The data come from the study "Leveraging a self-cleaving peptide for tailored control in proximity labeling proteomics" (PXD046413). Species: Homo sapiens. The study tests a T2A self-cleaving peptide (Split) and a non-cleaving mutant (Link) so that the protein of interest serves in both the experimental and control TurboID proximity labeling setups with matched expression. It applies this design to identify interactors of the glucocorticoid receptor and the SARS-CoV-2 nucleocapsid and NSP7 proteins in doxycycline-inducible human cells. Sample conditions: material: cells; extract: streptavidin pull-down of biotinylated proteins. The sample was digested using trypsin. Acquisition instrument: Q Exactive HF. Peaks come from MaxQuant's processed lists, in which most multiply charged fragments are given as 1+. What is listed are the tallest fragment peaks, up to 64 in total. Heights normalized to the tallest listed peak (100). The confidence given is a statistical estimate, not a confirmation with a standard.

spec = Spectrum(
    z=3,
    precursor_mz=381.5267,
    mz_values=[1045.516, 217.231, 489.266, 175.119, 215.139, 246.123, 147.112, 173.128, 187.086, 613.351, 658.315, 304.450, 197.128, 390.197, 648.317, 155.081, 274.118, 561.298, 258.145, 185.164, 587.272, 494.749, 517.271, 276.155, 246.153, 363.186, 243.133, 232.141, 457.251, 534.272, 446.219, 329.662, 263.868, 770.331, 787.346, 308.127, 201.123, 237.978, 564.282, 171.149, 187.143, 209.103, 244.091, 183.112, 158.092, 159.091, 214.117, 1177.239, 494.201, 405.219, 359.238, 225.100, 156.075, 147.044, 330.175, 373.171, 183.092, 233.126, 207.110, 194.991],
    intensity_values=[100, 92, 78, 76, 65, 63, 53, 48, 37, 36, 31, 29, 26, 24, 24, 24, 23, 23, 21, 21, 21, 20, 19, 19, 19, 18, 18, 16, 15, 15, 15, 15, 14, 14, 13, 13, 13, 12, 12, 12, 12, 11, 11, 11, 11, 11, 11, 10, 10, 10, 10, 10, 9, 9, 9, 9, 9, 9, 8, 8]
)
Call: LEIEASHSEK
Certainty: high, 99%
Mods: none | Elemental formula: C48H79N13O19 | Calculated mass: 1141.5615 Da | Intensity explained: 20% | Backbone bonds with an ion: 6 of 9 | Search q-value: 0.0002 | From protein: Microtubule-associated tumor suppressor 1 (MTUS1, Q9ULD2) | Organism: Homo sapiens | Observed mass: 1141.558 Da
Identified fragments: 215.139 (a2), 147.112 (y1), 658.315 (y6), 258.145 (y2-H2O), 587.272 (y5), 276.155 (y2), 363.186 (y3), 243.133 (b2), 329.662 (y6^2), 770.331 (y7-NH3)